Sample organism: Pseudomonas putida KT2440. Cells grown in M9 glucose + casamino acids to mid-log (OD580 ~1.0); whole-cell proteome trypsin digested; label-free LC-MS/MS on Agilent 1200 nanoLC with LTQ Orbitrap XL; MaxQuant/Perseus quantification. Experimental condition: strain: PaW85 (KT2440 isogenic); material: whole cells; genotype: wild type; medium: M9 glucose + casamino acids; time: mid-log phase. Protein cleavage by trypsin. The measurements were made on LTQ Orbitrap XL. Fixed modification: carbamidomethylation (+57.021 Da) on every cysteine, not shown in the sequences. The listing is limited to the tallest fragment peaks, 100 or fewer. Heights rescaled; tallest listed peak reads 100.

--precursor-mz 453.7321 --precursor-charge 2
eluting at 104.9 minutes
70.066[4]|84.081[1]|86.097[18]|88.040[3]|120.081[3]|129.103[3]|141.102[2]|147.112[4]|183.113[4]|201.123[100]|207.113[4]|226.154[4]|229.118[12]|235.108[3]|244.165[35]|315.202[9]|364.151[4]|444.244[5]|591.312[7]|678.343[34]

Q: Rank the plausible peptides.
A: DLSFEAPK
Probability correct: 0.99

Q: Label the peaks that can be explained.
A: imm. P at 70.066 | imm. K-NH3 at 84.081 | imm. L/I at 86.097 | a1 at 88.040 | imm. F at 120.081 | y1-H2O at 129.103 | y1 at 147.112 | a2 at 201.123 | internal-SF-CO at 207.113 | y2-H2O at 226.154 | b2 at 229.118 | internal-SF at 235.108 | y2 at 244.165 | y3 at 315.202 | internal-SFE at 364.151 | y4 at 444.244 | y5 at 591.312 | y6 at 678.343